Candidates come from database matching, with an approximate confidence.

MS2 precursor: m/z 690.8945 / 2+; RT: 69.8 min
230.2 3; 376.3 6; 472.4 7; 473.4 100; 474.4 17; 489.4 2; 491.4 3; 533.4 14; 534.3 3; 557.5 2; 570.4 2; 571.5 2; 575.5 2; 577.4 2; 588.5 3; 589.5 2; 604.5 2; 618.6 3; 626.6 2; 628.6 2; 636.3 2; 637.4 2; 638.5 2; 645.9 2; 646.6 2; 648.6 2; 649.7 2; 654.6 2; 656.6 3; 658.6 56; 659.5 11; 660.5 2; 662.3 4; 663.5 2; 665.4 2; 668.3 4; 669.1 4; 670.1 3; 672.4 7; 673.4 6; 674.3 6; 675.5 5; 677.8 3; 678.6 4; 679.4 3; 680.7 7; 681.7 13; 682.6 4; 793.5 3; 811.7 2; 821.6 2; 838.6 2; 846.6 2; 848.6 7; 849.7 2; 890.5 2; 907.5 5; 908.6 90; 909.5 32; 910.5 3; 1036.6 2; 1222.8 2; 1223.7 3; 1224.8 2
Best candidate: (+229.16)-TSN(+0.98)FLDPK(+229.16) (prob. 90%)
Monoisotopic mass: 1379.7702 Da
Backbone bonds with an ion: 4 of 7
Protein: Photosystem II extrinsic protein O (psbO, P11472)
Residues: 181-188
Organism: Synechococcus elongatus
Order not fixed by the main ion series: T1-N3, F4-L5
Ions assigned:
  376.3 y1
  473.4 y2
  588.5 y3
  848.6 y5
  533.4 b3
  793.5 b5
  908.6 b6
  662.3 b4-H2O
  890.5 b6-H2O
  681.7 precursor-H2O^2
  474.4 y2+i
  534.3 b3+i
  849.7 y5+i
  909.5 b6+i

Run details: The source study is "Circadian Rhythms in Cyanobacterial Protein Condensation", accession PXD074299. The biological material was derived from Synechococcus elongatus PCC 7942 = FACHB-805. Experimental condition: strain: PCC 7942; time: dawn; extract: soluble supernatant fraction. Digestion enzyme: trypsin. The fragmentation method was CID, and the measurements were made on Orbitrap Fusion Lumos. The fragment scans are low resolution (about ±0.5 m/z).